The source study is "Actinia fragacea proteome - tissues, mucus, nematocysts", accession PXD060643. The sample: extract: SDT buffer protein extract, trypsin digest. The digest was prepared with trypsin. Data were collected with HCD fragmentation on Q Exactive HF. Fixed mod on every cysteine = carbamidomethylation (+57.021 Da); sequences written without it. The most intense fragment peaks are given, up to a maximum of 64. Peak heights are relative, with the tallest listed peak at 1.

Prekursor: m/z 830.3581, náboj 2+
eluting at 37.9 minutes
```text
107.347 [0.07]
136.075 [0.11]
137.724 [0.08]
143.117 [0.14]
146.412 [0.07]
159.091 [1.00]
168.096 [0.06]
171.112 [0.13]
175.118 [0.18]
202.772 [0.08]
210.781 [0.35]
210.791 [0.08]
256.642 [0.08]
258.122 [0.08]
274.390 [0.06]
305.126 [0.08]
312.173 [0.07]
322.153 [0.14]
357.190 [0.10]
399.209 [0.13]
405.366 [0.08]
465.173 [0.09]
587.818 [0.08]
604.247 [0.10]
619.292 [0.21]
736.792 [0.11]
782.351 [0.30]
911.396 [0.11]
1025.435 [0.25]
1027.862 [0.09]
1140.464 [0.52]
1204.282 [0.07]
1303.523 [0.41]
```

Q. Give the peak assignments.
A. imm Y (136.075), a2 (143.117), imm W (159.091), b2 (171.112), y1 (175.118), int AW (258.122), y2 (312.173), b3 (357.190), y3 (399.209), int WYD (465.173), y5 (619.292), y11-NH3^2+ (736.792), y6 (782.351), y7 (911.396), y8 (1025.435), y9 (1140.464), y10 (1303.523)

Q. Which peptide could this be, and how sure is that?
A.
* VAWYDNEYGYSHR - 0.99

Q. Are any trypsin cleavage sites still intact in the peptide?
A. No site was missed.

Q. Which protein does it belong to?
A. Glyceraldehyde-3-phosphate dehydrogenase (LOC116300146, A0A6P8I9T7, Actinia tenebrosa), residues 311 to 323.

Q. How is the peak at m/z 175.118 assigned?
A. The peak at m/z 175.118 is assigned to y1, which represents the last residue (R), charge 1+.